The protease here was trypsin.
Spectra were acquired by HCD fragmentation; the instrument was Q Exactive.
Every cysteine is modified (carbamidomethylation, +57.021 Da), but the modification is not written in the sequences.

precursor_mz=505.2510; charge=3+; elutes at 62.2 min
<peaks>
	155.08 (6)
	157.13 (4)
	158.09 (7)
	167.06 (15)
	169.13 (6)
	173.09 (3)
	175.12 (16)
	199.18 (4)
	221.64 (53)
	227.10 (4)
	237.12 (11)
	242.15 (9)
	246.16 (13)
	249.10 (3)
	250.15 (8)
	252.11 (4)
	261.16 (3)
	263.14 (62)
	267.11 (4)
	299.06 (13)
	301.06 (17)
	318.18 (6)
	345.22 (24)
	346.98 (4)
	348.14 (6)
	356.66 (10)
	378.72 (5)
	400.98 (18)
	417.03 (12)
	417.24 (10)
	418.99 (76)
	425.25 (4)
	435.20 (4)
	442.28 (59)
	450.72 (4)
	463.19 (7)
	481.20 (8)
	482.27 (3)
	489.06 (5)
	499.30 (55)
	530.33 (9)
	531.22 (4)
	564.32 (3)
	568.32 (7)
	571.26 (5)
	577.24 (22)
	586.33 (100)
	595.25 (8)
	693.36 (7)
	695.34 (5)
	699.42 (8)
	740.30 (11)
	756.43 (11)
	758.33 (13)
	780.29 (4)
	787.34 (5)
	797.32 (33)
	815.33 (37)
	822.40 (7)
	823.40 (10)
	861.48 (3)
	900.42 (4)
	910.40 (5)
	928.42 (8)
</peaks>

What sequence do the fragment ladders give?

For the precursor at m/z 505.2510 in charge state 3+, the neutral mass is 1512.731 Da.

y series, read from the C-terminus, beginning at water plus a proton (19.018):
y1 175.12: +156.10 = R
y2 246.16: +71.04 = A
y3 345.22: +99.06 = V
y4 442.28: +97.06 = P
y5 499.30: +57.02 = G
y6 586.33: +87.03 = S
y7 699.42: +113.09 = L/I
y8 756.43: +57.01 = G
Delta (MH+ - last y): 757.31 = an unassigned stretch

b ladder, starting at 1.007 for a proton, read from the N-terminus:
b? 481.20: +480.19 = an unassigned stretch
b? 595.25: +114.05 = N
b? 815.33: +220.08 = perhaps G + Y (order unknown)
b? 928.42: +113.09 = L/I

Joining the ladders at b 595.25 and y 756.43: 163.07 = Y

Reading, N- to C-terminus: <gap 480.19>NYGLSGPVAR (unresolved stretches are given as masses). Any L could be I.

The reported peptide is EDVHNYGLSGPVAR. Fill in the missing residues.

The gap of 480.19 is EDVH, calculated 480.197.
Its calculated mass is 1512.732 Da, and the precursor gives 1512.731.

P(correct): 99%
Interpreted peaks: 155.08 GP internal, 158.09 y1-NH3+, 175.12 y1+, 221.64 y4++, 246.16 y2+, 250.15 y5++, 252.11 HN internal, 345.22 y3+, 378.72 y8++, 425.25 y4-NH3+, 442.28 y4+, 463.19 b4-H2O+, 481.20 b4+, 482.27 y5-NH3+, 499.30 y5+, 568.32 y6-H2O+, 577.24 b5-H2O+, 586.33 y6+, 595.25 b5+, 699.42 y7+, 740.30 b6-H2O+, 756.43 y8+, 787.34 a7+, 797.32 b7-H2O+, 815.33 b7+, 900.42 a8+, 910.40 b8-H2O+, 928.42 b8+